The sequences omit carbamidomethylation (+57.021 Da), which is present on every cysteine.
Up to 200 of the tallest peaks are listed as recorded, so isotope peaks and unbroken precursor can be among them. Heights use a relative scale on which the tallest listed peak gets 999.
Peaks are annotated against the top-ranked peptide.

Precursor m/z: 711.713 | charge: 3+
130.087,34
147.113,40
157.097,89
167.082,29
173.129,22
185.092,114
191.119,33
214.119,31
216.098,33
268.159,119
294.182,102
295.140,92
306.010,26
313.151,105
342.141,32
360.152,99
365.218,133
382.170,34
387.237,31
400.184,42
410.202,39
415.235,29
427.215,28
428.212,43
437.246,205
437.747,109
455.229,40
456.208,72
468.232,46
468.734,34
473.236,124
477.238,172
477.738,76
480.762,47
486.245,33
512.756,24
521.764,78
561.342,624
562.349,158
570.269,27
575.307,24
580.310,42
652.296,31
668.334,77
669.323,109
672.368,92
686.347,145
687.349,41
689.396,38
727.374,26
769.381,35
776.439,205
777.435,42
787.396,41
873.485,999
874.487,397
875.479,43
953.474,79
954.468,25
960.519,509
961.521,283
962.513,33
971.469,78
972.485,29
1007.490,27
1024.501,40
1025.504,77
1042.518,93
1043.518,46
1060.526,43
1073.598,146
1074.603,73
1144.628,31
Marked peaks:
  147.11 y1+ +K
  294.18 y2+ +F
  365.22 y3+ +A
  561.34 y5+ +PV
  689.40 y6+ +Q
  776.44 y7+ +S
  873.49 y8+ +P
  437.25 y8++
  960.52 y9+ +S
  480.76 y9++
  1073.60 y10+ +L
  1144.63 y11+ +A
  360.15 b4+
  473.24 b5+ +I
  686.35 b7+ +NV
  787.40 b8+ +T
  1060.53 b11+ +TTA
  130.09 y1-NH3+
  672.37 y6-NH3+
  342.14 b4-H2O+
  455.23 b5-H2O+
  456.21 b5-NH3+
  668.33 b7-H2O+
  669.32 b7-NH3+
  769.38 b8-H2O+
  1042.52 b11-H2O+
  157.10 int(SP-CO)
  167.08 int(SP-H2O)
  185.09 int(SP)
  214.12 int(NV)
  216.10 int(TN)
  295.14 int(PSQ-H2O)
  313.15 int(PSQ)
  400.18 int(SPSQ)
  410.20 int(PSQP)
  415.24 int(PVAF)
  580.31 int(PSQPVA)
  437.75 y8++ iso1
  562.35 y5+ iso1
  687.35 b7+ iso1
  874.49 y8+ iso1
  961.52 y9+ iso1
  1043.52 b11-H2O+ iso1
  1074.60 y10+ iso1
First choice: SGTNINVTTTALSPSQPVAFK
Confidence: very high
Modifications: none; Calculated mass: 2132.1113 Da; Share of listed intensity explained: 81%; Cleavages seen: 14 of 20; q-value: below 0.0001; Taxon: Brucella abortus; Precursor neutral mass: 2132.117 Da; Residues whose order the peaks leave open: S1-N4, N6-V7, P17-V18

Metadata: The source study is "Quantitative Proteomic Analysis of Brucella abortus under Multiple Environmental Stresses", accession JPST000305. Sample from Brucella abortus. Sample details: strain: 104-M; material: cells. The proteins were cleaved with trypsin. What were the spectra measured on? Q Exactive.